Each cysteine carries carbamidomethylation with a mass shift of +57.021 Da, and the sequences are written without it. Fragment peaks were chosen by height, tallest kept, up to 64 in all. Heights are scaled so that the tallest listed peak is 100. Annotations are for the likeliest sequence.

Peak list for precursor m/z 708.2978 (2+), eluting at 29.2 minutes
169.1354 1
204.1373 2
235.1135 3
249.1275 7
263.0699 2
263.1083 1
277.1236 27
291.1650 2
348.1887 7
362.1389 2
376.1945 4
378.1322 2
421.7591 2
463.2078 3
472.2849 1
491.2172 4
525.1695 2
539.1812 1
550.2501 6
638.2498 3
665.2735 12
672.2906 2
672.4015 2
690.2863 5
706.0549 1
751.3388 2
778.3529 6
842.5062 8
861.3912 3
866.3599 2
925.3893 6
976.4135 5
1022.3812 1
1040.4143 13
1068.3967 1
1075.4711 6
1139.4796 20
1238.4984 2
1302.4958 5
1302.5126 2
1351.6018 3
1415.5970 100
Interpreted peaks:
- 204.1373: y2
- 291.1650: y3
- 348.1887: y4
- 463.2078: y5
- 550.2501: y6
- 665.2735: y7
- 778.3529: y8
- 925.3893: y9
- 1040.4143: y10
- 1139.4796: y11
- 1302.5126: y12
- 277.1236: b2
- 376.1945: b3
- 491.2172: b4
- 638.2498: b5
- 751.3388: b6
- 866.3599: b7
- 861.3912: y9-CH4SO
- 976.4135: y10-CH4SO
- 249.1275: a2
- 1415.5970: precursor
- 263.0699: internal-DM(ox)
- 362.1389: internal-VDM(ox)
- 378.1322: internal-M(diox)VD
- 525.1695: internal-M(diox)VDM(ox)
Call: IM(diox)VDM(ox)LDSDGSGK
Match confidence: 0.90
Mods: dioxidation on M2 and oxidation on M5; Monoisotopic mass: 1414.5956 Da; Mass error: -10.3 ppm; Intensity explained: 84%; Organism: Homo sapiens; Neutral mass: 1414.581 Da

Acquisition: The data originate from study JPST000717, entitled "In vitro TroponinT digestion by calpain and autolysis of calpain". Sample origin: Homo sapiens. Experimental condition: material: in vitro protein digest (troponin T and calpain); treatment: calpain digestion. Protein digestion was performed with trypsin. Spectra from TripleTOF 5600.